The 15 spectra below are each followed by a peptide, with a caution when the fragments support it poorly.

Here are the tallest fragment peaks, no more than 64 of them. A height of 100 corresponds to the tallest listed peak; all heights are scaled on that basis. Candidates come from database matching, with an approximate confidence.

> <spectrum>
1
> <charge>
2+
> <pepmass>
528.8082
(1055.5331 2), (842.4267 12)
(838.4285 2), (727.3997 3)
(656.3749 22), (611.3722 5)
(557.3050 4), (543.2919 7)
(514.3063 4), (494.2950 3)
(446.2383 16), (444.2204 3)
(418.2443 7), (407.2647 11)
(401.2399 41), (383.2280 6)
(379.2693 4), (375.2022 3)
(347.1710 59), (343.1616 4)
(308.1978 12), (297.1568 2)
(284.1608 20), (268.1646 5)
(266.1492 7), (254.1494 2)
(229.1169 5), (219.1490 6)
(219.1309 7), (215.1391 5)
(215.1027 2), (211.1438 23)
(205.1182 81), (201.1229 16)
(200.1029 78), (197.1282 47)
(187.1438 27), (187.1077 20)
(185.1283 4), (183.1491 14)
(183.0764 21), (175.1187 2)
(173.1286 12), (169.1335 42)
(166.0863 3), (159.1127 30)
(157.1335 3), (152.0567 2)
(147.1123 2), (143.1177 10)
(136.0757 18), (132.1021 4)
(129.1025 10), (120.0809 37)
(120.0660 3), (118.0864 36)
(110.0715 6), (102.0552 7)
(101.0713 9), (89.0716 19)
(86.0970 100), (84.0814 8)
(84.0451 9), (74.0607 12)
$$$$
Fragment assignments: Q-NH3 immonium = 84.0451 | L/I immonium = 86.0970 | Q immonium = 101.0713 | y1+ = 118.0864 | F immonium = 120.0809 | internal VP-CO = 169.1335 | b2-NH3+ = 183.0764 | internal PL-CO = 183.1491 | y2-H2O+ = 187.1077 | internal VP = 197.1282 | b2+ = 200.1029 | y2+ = 205.1182 | internal PL = 211.1438 | internal PVS-H2O = 266.1492 | internal PVS = 284.1608 | internal PLP = 308.1978 | b3+ = 347.1710 | internal QFV = 375.2022 | y4-H2O+ = 383.2280 | y4+ = 401.2399 | internal VPLP = 407.2647 | a4+ = 418.2443 | b4+ = 446.2383 | internal PLPVS = 494.2950 | b5+ = 543.2919 | y6+ = 611.3722 | b6+ = 656.3749
Match: AQFVPLPVSV
How sure: firm

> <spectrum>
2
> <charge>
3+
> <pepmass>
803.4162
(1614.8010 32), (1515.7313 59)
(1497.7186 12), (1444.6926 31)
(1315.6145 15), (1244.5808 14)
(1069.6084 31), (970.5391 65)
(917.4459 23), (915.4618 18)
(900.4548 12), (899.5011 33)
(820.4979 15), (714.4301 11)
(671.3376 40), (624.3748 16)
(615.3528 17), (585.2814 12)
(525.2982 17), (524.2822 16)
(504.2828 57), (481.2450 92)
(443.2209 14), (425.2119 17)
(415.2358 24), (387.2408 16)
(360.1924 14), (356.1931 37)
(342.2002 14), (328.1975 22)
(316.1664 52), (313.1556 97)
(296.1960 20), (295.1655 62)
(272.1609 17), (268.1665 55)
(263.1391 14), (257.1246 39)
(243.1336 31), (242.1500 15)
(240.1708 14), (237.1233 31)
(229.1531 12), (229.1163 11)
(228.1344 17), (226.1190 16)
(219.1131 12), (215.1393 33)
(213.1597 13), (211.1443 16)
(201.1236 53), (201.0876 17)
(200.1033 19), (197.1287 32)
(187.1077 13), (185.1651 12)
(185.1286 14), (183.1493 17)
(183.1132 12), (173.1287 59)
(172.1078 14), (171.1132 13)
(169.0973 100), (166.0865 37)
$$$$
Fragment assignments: y1+ = 166.0865 | a2+ = 173.1287 | b2-H2O+ = 183.1132 | b2+ = 201.1236 | internal VPA = 268.1665 | b3+ = 272.1609 | y2+ = 313.1556 | internal PAF = 316.1664 | internal VPAF = 415.2358 | y4+ = 481.2450 | internal PIKDAV = 624.3748 | b13+ = 1444.6926 | b14-H2O+ = 1497.7186 | b14+ = 1515.7313 | b15+ = 1614.8010
Match: SLAEDFAEQPIKDAVITVPAFF
How sure: good

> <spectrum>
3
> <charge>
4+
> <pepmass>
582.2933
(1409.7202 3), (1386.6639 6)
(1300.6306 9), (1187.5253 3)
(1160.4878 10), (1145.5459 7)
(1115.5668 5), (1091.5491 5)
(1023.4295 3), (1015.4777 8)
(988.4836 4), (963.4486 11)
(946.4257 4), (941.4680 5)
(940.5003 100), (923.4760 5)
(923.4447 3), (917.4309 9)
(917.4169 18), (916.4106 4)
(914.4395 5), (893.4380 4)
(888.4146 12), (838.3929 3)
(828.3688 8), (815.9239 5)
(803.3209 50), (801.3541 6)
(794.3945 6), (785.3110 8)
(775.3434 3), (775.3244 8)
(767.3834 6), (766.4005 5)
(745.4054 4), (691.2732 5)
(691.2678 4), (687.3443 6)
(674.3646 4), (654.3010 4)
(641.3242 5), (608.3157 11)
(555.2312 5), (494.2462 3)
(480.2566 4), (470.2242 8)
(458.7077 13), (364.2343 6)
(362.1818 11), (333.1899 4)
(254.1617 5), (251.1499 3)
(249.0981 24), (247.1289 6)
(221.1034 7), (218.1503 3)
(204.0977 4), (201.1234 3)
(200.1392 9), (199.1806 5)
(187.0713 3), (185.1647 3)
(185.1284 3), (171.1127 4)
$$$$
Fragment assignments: a2+ = 199.1806 | y2+ = 333.1899 | b3+ = 364.2343 | internal PTGVD = 470.2242 | internal PRPE = 480.2566 | internal PRPEQ = 608.3157 | y5+ = 687.3443 | internal PRPEQW = 794.3945 | b8+ = 917.4309 | y7-NH3+ = 923.4760 | y7+ = 940.5003 | b18-H2O++ = 988.4836 | b13+ = 1386.6639 | y12+ = 1409.7202
Match: LLHAC[Carbamidomethyl]AHNPTGVDPRPEQWK
How sure: fair

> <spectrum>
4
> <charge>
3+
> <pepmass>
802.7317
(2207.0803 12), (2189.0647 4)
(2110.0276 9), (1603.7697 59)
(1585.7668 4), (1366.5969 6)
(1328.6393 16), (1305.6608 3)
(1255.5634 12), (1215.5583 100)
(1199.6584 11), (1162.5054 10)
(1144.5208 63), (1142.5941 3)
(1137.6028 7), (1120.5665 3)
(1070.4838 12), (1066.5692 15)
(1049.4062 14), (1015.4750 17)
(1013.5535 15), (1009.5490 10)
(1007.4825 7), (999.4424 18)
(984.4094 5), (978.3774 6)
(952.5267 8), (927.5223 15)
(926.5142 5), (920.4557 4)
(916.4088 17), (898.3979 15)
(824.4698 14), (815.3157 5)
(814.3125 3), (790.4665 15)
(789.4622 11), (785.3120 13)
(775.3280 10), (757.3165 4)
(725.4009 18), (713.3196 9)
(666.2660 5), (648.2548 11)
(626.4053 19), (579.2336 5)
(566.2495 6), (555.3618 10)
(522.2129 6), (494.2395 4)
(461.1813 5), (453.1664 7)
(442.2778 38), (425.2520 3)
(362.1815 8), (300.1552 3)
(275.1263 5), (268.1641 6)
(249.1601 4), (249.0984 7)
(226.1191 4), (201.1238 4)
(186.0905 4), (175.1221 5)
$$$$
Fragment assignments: y2-H2O+ = 275.1263 | y3+ = 453.1664 | y4+ = 566.2495 | y5+ = 713.3196 | y7+ = 898.3979 | y8+ = 999.4424 | y9+ = 1070.4838 | y12+ = 1255.5634 | y13-NH3+ = 1366.5969 | y20+ = 2110.0276 | y21-H2O+ = 2189.0647 | y21+ = 2207.0803
Match: AGAPPGLFNVVQGGAATGQFLC[Carbamidomethyl]HH
How sure: good

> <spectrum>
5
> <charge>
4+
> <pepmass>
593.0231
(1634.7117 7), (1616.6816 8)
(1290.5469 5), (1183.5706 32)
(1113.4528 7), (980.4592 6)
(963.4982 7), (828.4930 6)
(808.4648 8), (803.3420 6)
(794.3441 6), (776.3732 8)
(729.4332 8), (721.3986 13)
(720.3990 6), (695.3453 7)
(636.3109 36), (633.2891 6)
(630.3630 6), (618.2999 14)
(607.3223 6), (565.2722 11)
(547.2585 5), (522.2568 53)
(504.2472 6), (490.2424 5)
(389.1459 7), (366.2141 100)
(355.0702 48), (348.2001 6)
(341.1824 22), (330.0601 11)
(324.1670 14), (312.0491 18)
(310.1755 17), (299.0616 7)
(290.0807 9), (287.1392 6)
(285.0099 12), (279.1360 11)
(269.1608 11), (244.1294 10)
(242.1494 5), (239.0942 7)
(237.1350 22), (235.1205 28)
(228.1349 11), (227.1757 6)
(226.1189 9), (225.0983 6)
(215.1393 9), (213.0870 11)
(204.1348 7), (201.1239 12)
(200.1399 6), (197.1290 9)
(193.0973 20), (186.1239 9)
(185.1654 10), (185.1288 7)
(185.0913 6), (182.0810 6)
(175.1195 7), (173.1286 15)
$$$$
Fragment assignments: y1+ = 182.0810 | internal GAV = 228.1349 | b2+ = 237.1350 | y2+ = 310.1755 | b3+ = 324.1670 | internal PDK = 341.1824 | b5-H2O+ = 490.2424 | y4-H2O+ = 504.2472 | y4+ = 522.2568 | b6-H2O+ = 547.2585 | b6+ = 565.2722 | b7-H2O+ = 618.2999 | y5-H2O+ = 633.2891 | b7+ = 636.3109 | b15-H2O++ = 794.3441 | b15++ = 803.3420 | y8+ = 980.4592 | b12+ = 1290.5469 | y13-H2O+ = 1616.6816 | y13+ = 1634.7117
Match: VHSPSGAVEEC[Carbamidomethyl]HVSELEPDKY
How sure: firm

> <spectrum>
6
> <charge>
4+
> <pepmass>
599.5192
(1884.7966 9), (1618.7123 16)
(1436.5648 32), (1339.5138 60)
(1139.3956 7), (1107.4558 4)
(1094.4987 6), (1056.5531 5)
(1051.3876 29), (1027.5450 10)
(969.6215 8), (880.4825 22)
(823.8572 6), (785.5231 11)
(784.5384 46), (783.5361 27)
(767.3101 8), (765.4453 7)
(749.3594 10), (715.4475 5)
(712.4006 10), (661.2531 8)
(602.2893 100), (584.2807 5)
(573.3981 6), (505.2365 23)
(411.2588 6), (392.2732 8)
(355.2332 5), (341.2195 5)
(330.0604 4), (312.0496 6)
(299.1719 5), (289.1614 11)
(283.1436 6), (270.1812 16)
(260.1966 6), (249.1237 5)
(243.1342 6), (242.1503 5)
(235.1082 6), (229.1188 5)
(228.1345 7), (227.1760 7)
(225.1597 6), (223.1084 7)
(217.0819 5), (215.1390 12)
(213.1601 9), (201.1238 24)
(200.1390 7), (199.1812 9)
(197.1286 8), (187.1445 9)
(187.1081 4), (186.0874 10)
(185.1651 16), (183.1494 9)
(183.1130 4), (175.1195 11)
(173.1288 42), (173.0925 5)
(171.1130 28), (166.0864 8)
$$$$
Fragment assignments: a2+ = 173.1288 | y1+ = 175.1195 | b2-H2O+ = 183.1130 | internal QV-CO = 200.1390 | b2+ = 201.1238 | internal SE = 217.0819 | internal QV = 228.1345 | y2+ = 289.1614 | y4+ = 505.2365 | y5-H2O+ = 584.2807 | y5+ = 602.2893 | y6+ = 749.3594 | y9+ = 1056.5531 | b11+ = 1339.5138 | b12+ = 1436.5648 | y16+ = 1884.7966
Match: TVYFDFQVGEDPPLFPSENR plus a calcium ion in place of two protons (+37.947 Da), site not determined
How sure: tentative

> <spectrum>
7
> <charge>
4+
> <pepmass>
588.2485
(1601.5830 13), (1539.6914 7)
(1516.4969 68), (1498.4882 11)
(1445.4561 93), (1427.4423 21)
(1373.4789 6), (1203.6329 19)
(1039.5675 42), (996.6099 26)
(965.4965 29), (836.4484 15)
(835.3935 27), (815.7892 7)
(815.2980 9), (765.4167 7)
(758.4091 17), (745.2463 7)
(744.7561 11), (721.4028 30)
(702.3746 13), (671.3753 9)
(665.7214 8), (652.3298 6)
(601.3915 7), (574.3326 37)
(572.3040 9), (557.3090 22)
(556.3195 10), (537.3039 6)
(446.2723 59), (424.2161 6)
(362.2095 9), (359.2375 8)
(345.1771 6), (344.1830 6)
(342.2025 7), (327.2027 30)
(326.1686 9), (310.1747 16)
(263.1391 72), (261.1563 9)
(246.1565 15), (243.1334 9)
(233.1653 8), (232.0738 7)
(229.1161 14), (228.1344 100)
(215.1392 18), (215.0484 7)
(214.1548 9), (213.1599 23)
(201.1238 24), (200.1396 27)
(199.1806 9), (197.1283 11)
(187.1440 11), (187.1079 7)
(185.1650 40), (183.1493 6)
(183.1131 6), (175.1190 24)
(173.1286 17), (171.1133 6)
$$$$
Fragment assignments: y1+ = 175.1190 | y2+ = 246.1565 | y3+ = 359.2375 | y4+ = 446.2723 | y5-H2O+ = 556.3195 | y5-NH3+ = 557.3090 | y5+ = 574.3326 | y6+ = 721.4028 | b15++ = 815.2980 | b13-H2O+ = 1427.4423 | b13+ = 1445.4561 | b14-H2O+ = 1498.4882 | b14+ = 1516.4969
Match: SGTAHEYSSC[Carbamidomethyl]PDDAIFQSLAR with a calcium ion in place of two protons (+37.947 Da) (unlocalised)
How sure: tentative

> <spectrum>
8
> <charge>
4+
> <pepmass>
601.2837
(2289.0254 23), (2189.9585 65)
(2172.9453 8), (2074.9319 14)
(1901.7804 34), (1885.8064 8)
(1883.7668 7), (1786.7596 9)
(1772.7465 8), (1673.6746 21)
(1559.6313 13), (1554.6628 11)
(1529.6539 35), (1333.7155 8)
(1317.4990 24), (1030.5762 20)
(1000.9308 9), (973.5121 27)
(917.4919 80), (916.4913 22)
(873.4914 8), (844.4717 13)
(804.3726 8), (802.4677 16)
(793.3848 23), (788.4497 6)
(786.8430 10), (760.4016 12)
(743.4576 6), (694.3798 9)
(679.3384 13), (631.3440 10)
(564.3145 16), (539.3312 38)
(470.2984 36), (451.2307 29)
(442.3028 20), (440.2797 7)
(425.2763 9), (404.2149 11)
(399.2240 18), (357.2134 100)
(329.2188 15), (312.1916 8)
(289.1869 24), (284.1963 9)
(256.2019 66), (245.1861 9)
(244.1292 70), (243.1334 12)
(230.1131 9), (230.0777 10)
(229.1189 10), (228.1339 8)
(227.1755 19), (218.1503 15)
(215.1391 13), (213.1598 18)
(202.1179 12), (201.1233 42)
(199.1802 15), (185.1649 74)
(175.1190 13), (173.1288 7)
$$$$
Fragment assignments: a2+ = 185.1649 | y2-NH3+ = 201.1233 | b2+ = 213.1598 | y2+ = 218.1503 | y3+ = 289.1869 | y4+ = 404.2149 | y6+ = 631.3440 | b13+ = 1529.6539 | b16+ = 1885.8064 | y18+ = 2074.9319 | y19-NH3+ = 2172.9453 | y19+ = 2189.9585 | y20+ = 2289.0254
Match: LVDDQQLHLNAEDIENLDAAK plus a calcium ion in place of two protons (+37.947 Da), site not determined
How sure: tentative

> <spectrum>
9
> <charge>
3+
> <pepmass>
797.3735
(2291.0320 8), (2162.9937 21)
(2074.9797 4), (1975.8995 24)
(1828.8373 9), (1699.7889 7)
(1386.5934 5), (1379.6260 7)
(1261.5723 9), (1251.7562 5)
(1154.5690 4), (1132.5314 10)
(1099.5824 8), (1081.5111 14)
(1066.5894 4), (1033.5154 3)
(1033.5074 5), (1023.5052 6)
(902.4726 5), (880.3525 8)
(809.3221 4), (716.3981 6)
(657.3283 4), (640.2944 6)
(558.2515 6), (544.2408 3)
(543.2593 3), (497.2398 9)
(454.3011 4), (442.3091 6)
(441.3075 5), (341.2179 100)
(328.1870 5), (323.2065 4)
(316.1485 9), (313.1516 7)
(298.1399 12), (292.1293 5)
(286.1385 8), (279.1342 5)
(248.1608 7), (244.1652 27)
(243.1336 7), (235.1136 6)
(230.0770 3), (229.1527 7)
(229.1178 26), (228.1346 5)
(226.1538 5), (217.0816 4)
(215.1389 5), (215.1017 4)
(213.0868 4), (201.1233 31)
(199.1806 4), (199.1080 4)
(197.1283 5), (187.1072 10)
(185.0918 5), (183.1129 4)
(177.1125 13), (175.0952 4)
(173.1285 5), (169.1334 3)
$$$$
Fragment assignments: a2+ = 201.1233 | b2+ = 229.1178 | y2+ = 248.1608 | b3-H2O+ = 298.1399 | b3+ = 316.1485 | y9+ = 1033.5074 | y19++ = 1081.5111 | y12+ = 1386.5934 | y15+ = 1699.7889 | y16+ = 1828.8373 | y17+ = 1975.8995 | y18+ = 2074.9797 | y20+ = 2291.0320
Match: VESVFETLVEDSPEEESTLTK with a sodium ion in place of a proton (+21.982 Da) (unlocalised)
How sure: tentative

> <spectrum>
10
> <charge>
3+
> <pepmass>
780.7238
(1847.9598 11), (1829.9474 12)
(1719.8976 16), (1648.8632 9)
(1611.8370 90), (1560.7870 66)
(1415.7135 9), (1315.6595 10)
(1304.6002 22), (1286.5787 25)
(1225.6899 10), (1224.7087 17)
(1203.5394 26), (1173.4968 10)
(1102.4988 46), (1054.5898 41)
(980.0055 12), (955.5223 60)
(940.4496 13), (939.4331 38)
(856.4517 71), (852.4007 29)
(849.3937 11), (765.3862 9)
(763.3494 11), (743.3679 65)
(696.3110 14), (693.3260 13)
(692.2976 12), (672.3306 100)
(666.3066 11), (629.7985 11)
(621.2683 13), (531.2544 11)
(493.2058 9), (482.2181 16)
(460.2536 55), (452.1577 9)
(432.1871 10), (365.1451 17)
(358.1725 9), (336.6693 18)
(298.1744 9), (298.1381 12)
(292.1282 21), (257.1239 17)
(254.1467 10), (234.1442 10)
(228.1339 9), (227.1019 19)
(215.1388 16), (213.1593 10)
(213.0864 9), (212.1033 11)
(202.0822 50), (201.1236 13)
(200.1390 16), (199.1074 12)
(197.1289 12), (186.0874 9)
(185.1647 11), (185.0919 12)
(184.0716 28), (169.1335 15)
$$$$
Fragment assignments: b2-H2O+ = 184.0716 | internal SP = 185.0919 | internal LV-CO = 185.1647 | b2+ = 202.0822 | internal PD = 213.0864 | internal LV = 213.1593 | internal QQ = 257.1239 | internal YQ = 292.1282 | y6++ = 336.6693 | internal QAAS = 358.1725 | b3+ = 365.1451 | y4+ = 460.2536 | b4+ = 493.2058 | b5+ = 621.2683 | y6+ = 672.3306 | b6+ = 692.2976 | b13++ = 693.3260 | y7+ = 743.3679 | y8+ = 856.4517 | y9+ = 955.5223 | y19-NH3++ = 980.0055 | y10+ = 1054.5898 | b11+ = 1173.4968 | b12+ = 1286.5787 | y15-NH3+ = 1560.7870 | y16+ = 1648.8632 | y17+ = 1719.8976 | y18-H2O+ = 1829.9474 | y18+ = 1847.9598
Match: [Carbamidomethyl]-SGYQQAASEHGLVVIAPDTSPR
How sure: fair

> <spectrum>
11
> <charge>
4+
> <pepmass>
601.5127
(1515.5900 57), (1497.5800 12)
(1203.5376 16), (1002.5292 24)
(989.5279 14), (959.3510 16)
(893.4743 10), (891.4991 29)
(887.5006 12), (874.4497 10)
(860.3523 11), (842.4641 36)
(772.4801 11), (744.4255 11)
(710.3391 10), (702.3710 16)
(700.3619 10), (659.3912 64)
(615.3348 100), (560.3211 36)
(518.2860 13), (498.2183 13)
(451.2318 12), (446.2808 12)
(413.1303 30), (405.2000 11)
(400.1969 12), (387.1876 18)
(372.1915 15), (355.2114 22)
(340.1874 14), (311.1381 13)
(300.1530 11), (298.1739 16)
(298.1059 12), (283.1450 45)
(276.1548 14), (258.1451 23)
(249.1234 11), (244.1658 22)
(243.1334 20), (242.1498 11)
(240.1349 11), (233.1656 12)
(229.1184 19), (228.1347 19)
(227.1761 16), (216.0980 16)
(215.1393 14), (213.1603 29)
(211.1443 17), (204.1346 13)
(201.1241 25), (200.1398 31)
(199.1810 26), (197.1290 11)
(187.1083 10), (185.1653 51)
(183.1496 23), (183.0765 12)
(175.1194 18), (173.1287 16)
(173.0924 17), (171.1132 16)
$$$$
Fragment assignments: b2+ = 216.0980 | y2-H2O+ = 258.1451 | y2+ = 276.1548 | internal PIE = 340.1874 | y3-H2O+ = 387.1876 | y3+ = 405.2000 | y4+ = 518.2860 | y5+ = 615.3348 | y6+ = 702.3710 | b8+ = 959.3510 | b14-H2O+ = 1497.5800 | b14+ = 1515.5900
Match: TNNIAYEDVVGGEDWSPIEEK with a calcium ion in place of two protons (+37.947 Da); the site is not settled
How sure: tentative

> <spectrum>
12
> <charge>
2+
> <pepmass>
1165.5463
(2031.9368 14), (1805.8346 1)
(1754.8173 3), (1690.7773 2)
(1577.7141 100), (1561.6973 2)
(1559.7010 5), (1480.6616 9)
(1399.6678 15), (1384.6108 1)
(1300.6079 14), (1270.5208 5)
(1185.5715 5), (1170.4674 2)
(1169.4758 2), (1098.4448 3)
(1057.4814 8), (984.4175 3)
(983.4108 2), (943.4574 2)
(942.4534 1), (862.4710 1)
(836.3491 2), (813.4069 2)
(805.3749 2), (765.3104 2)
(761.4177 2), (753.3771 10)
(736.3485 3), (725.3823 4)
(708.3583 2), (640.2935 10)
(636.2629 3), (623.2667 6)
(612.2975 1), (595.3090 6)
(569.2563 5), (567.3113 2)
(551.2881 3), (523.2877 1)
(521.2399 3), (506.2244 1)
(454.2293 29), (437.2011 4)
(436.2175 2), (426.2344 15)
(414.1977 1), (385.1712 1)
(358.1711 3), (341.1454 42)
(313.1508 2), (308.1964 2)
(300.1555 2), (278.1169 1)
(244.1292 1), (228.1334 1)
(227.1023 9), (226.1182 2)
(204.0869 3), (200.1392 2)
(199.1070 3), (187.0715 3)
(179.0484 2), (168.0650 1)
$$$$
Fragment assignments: y1+ = 179.0484 | b2+ = 187.0715 | internal PE-CO = 199.1070 | internal NL-CO = 200.1392 | internal PE = 227.1023 | internal NL = 228.1334 | internal DK = 244.1292 | y2+ = 278.1169 | b3+ = 300.1555 | internal LPP = 308.1964 | internal PEN = 341.1454 | internal IPEN = 454.2293 | y4+ = 521.2399 | internal PPLTAD = 595.3090 | a6+ = 612.2975 | b6-NH3+ = 623.2667 | y5+ = 636.2629 | b6+ = 640.2935 | a7+ = 725.3823 | b7-NH3+ = 736.3485 | b7+ = 753.3771 | y6+ = 765.3104 | y7+ = 836.3491 | y8+ = 983.4108 | y8+ isotope = 984.4175 | y9+ = 1098.4448 | y10+ = 1169.4758 | y11+ = 1270.5208 | y13+ = 1480.6616 | y14-H2O+ = 1559.7010 | y14+ = 1577.7141
Match: DAIPENLPPLTADFAEDKDVC[Carbamidomethyl]
How sure: firm

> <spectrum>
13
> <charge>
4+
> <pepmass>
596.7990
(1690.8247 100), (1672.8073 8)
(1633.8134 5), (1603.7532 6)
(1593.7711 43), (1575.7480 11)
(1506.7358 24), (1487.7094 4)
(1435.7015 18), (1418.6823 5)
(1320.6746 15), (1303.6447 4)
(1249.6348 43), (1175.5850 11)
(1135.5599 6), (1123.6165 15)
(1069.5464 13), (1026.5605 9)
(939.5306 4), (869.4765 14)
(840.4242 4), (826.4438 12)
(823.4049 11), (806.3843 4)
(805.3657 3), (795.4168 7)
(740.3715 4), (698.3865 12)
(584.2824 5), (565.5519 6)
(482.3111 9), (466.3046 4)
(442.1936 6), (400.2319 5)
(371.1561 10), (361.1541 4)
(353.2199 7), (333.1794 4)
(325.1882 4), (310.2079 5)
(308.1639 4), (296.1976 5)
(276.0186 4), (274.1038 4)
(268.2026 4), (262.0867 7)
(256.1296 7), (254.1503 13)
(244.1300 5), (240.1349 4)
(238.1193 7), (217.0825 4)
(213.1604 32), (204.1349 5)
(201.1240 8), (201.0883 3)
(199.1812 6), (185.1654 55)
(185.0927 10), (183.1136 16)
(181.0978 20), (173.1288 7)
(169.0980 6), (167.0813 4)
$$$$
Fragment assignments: none
Match: unidentified

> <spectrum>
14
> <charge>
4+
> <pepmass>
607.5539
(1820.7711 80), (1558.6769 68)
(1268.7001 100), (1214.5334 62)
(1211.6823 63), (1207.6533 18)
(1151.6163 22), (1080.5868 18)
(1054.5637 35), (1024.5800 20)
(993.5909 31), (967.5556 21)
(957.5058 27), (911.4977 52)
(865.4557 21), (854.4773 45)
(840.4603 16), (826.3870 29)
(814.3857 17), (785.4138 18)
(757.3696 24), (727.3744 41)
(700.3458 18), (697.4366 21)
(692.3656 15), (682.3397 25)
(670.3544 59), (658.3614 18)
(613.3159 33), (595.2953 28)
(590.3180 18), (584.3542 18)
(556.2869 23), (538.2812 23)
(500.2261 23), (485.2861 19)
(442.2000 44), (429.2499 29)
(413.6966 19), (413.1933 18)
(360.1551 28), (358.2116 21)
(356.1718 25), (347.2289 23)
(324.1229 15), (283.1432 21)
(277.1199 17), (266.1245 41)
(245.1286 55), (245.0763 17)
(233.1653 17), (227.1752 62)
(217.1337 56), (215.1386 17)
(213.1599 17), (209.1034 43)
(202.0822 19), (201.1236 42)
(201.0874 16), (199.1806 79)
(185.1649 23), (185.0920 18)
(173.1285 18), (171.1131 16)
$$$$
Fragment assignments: b2+ = 209.1034 | y3+ = 347.2289 | b3+ = 356.1718 | internal PFI = 358.2116 | internal DPF = 360.1551 | b8-H2O++ = 413.6966 | internal PFIA = 429.2499 | b5-H2O+ = 538.2812 | b5+ = 556.2869 | y5+ = 590.3180 | y12++ = 692.3656 | y6+ = 727.3744 | b7+ = 757.3696 | b8-H2O+ = 826.3870 | y7+ = 840.4603 | y8+ = 911.4977 | y9+ = 1024.5800 | y11+ = 1268.7001
Match: AHFSISNSAEDPFIAIHAD[Carbamidomethyl]SKL
How sure: tentative
Close rivals: AHFSISNSAEDPFIAIH[Carbamidomethyl]ADSKL - speculative; [Carbamidomethyl]-AHFSISNSAEDPFIAIHADSKL - speculative
Too few site-determining ions to place the modification firmly.

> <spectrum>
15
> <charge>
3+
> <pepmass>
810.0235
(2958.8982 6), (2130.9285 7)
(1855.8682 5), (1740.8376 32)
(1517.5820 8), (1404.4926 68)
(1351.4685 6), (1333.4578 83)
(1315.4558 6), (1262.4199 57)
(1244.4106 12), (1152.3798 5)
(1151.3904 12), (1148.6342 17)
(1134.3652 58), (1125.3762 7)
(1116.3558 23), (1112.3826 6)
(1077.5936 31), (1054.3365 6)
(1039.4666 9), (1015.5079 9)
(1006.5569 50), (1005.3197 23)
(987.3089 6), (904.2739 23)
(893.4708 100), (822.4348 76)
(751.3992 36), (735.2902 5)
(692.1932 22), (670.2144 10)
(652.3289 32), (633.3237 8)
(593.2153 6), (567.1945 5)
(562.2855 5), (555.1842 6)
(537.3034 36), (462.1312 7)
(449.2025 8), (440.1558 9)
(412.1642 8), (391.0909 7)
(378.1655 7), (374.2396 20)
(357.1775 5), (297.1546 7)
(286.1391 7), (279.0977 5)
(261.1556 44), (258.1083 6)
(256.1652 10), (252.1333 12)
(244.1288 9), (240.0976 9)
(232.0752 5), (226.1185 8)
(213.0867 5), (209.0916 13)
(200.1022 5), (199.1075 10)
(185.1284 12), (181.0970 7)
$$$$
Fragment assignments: internal AL = 185.1284 | a2+ = 199.1075 | internal QA = 200.1022 | b2-H2O+ = 209.0916 | internal DP = 213.0867 | internal AC[Carbamidomethyl] = 232.0752 | y2-NH3+ = 244.1288 | internal AAL = 256.1652 | y2+ = 261.1556 | internal DY = 279.0977 | internal AVD = 286.1391 | internal AAVD = 357.1775 | y3+ = 374.2396 | internal VDY = 378.1655 | internal C[Carbamidomethyl]DD = 391.0909 | b4-H2O+ = 440.1558 | internal AVDY = 449.2025 | internal AC[Carbamidomethyl]DD = 462.1312 | y4+ = 537.3034 | b5-H2O+ = 555.1842 | internal PDTE[Cation:Na]Q = 593.2153 | y5+ = 652.3289 | b6-H2O+ = 670.2144 | y6+ = 751.3992 | y7+ = 822.4348 | y8+ = 893.4708 | y9+ = 1006.5569 | y10+ = 1077.5936 | b10-H2O+ = 1134.3652 | y11+ = 1148.6342 | b10+ = 1152.3798 | b11-H2O+ = 1262.4199 | b12-H2O+ = 1333.4578 | b12+ = 1351.4685 | b13-H2O+ = 1404.4926 | b14-H2O+ = 1517.5820 | y16+ = 1740.8376 | y17+ = 1855.8682 | y19+ = 2130.9285
Match: EPAC[Carbamidomethyl]DDPDTEQAALAAVDYINK, carrying a sodium ion in place of a proton (+21.982 Da) at an undetermined site
How sure: good

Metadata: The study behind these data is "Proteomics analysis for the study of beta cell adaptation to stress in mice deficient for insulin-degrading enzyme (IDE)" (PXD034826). Origin (species): Mus musculus. The digest was prepared with trypsin. Data acquired on timsTOF. Fragment m/z values are singly charged equivalents where a charge could be assigned, and as recorded otherwise.